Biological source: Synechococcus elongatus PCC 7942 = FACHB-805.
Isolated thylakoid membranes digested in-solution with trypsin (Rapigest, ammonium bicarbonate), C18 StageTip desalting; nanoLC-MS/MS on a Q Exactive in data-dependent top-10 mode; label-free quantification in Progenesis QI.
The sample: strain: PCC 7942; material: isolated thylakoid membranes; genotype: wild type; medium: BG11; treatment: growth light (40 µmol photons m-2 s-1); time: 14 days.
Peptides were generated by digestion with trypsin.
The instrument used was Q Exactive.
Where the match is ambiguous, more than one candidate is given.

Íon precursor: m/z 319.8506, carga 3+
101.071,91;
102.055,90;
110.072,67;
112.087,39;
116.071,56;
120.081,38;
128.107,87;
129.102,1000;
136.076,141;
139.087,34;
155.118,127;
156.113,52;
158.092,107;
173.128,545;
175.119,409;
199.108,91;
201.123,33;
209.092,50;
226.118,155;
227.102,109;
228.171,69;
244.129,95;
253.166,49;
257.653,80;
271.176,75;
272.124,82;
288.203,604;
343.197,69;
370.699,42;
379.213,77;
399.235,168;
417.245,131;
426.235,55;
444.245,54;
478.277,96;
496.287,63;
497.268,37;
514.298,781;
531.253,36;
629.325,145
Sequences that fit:
#1 TVKDPELR - 99%
Mods: none | Chemical formula: C41H72N12O14 | Theoretical neutral mass: 956.5291 Da | Error: +0.9 ppm | Explained intensity: 66% | Bond coverage: 6 of 7 | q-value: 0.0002 | Organism: Synechococcus elongatus
Peak identities: 102.055 -> Imm-E, 112.087 -> Imm-R-NH3, 158.092 -> y1-NH3, 173.128 -> a2, 175.119 -> y1, 199.108 -> int. PE-CO, 201.123 -> b2, 209.092 -> int. PE-H2O, 227.102 -> int. PE, 228.171 -> int. VK, 244.129 -> int. KD, 257.653 -> y4^2+, 271.176 -> y2-NH3, 288.203 -> y2, 343.197 -> int. VKD, 370.699 -> y6-NH3^2+, 379.213 -> y6^2+, 399.235 -> y3-H2O, 417.245 -> y3, 426.235 -> b4-H2O, 444.245 -> b4, 496.287 -> y4-H2O, 497.268 -> y4-NH3, 514.298 -> y4, 629.325 -> y5